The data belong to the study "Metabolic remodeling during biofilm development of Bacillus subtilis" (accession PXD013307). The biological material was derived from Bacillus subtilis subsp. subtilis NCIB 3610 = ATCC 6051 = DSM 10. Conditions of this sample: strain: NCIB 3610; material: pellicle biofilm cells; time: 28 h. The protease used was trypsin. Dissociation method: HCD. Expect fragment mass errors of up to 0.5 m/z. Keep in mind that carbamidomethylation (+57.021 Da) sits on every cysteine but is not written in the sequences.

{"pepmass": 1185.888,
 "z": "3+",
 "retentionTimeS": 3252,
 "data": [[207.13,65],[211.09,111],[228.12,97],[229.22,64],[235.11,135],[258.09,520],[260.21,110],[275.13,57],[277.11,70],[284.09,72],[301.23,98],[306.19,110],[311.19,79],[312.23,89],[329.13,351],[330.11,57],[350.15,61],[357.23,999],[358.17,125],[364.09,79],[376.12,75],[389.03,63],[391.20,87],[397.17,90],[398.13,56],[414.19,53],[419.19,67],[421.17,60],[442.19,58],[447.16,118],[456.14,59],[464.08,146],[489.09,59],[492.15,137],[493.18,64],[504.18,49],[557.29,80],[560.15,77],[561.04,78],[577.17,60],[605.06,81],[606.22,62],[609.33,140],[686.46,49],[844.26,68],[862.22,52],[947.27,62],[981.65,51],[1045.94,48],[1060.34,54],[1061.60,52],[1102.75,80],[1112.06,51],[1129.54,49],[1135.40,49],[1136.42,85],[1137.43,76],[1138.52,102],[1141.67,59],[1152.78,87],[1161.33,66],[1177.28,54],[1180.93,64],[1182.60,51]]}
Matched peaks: 258.09 is b3 | 260.21 is y2 | 311.19 is b4-18 | 329.13 is b4 | 357.23 is y3 | 358.17 is y3+i | 492.15 is b5 | 557.29 is y5 | 686.46 is y6 | 1129.54 is y11
Proposed sequence: GEAAYLNCPMTEEEFDRFHEALTSAETVPLK
Chance of being right: 90%
Bond coverage: 8 of 30
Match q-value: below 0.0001
Precursor neutral mass: 3554.642 Da
Order not shown by the fragments: G1-A3, L6-E20, A21-A25, T27-V28, L30-K31